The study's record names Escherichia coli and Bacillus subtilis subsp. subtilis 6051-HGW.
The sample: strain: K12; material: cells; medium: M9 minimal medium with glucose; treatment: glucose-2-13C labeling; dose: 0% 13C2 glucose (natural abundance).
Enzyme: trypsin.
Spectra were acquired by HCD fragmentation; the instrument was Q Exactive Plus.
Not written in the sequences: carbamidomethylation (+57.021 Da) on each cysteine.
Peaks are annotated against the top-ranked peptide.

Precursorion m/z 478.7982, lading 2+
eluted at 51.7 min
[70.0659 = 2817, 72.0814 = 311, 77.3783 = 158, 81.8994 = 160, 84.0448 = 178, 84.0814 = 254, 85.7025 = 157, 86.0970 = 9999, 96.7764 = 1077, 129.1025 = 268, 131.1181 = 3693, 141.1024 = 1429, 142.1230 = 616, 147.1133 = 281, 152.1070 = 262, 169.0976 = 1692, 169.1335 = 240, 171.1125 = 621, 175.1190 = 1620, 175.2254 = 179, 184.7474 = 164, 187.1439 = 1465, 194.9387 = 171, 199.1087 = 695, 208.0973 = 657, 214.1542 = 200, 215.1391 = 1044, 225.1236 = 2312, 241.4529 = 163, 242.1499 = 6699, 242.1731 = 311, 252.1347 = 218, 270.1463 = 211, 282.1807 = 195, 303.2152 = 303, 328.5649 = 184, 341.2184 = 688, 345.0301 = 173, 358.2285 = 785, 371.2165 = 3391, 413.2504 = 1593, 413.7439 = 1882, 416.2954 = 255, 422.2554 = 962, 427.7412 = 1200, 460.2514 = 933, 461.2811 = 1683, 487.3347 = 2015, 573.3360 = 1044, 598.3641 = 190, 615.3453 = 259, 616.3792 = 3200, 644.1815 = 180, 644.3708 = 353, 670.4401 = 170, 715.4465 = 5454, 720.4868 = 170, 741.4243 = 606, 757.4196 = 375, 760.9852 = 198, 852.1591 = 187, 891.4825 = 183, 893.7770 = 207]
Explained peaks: 175.1190 [y(1)] | 303.2152 [y(2)] | 416.2954 [y(3)] | 487.3347 [y(4)] | 616.3792 [y(5)] | 715.4465 [y(6)] | 358.2285 [y(6)++] | 422.2554 [y(7)++] | 242.1499 [b(2)] | 341.2184 [b(3)] | 598.3641 [y(5)-H2O] | 413.2504 [y(7)-H2O++] | 413.7439 [y(7)-NH3++] | 225.1236 [b(2)-NH3] | 214.1542 [a(2)] | 72.0814 [imm(V)] | 84.0448 [imm(E-H2O)] | 84.0814 [imm(K-NH3)] | 86.0970 [imm(L/I)]
Sequence: LQVEAIKR
Confidence: very strong, 99%
Matched intensity: 56%
Backbone bonds with an ion: 7 of 7
Protein match: Aspartate carbamoyltransferase regulatory chain (pyrI, P0A7F5)
Order taken from the database: none